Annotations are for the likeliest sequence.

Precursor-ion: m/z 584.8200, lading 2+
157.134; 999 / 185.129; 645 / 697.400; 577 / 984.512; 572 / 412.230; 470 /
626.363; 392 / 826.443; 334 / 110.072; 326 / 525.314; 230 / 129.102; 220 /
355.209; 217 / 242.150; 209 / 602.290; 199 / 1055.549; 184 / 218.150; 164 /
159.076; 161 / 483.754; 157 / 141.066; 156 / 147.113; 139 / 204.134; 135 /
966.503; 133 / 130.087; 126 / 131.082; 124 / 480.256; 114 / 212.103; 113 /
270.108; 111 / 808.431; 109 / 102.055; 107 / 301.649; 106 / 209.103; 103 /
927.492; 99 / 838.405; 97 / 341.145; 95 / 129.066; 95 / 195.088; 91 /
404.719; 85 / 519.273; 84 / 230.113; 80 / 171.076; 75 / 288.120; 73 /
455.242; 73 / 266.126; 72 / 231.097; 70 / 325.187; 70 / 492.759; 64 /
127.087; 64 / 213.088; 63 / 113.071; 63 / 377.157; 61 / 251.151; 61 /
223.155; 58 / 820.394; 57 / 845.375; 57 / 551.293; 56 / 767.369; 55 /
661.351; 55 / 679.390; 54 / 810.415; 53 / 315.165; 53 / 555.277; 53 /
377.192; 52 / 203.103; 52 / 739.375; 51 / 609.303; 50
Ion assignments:
147.113,y1
218.150,y2
355.209,y3
412.230,y4
525.314,y5
626.363,y6
697.400,y7
826.443,y8
927.492,y9
984.512,y10
492.759,y10^2
1055.549,y11
185.129,b2
242.150,b3
129.102,y1-H2O
130.087,y1-NH3
679.390,y7-H2O
808.431,y8-H2O
404.719,y8-H2O^2
455.242,y9-H2O^2
966.503,y10-H2O
483.754,y10-H2O^2
519.273,y11-H2O^2
325.187,b4-H2O
157.134,a2
129.066,AG internal
131.082,GT-CO internal
141.066,GT-H2O internal
159.076,GT internal
195.088,GH internal
203.103,TE-CO internal
209.103,HA internal
212.103,AGT-H2O internal
213.088,TE-H2O internal
230.113,AGT internal
231.097,TE internal
266.126,GHA internal
270.108,GTE-H2O internal
288.120,GTE internal
102.055,imm(E)
110.072,imm(H)
Suggested sequence: LAGTEATLGHAK
Confidence: confident, 99%
Modifications: none | Formula: C50H85N15O17 | Calculated mass: 1167.6248 Da | Precursor error: +0.6 ppm | Explained intensity: 83% | Bonds covered: 11 of 11 | Neutral mass: 1167.625 Da | Specificity: one end was not made by the enzyme | Order not fixed by the main ion series: none

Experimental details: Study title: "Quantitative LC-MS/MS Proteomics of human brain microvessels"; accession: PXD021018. The sample material stems from Homo sapiens. Recorded for this sample: material: brain microvessels; extract: tryptic peptides (FASP). The sample was digested using trypsin. Fragmentation: HCD; instrument: Q Exactive HF.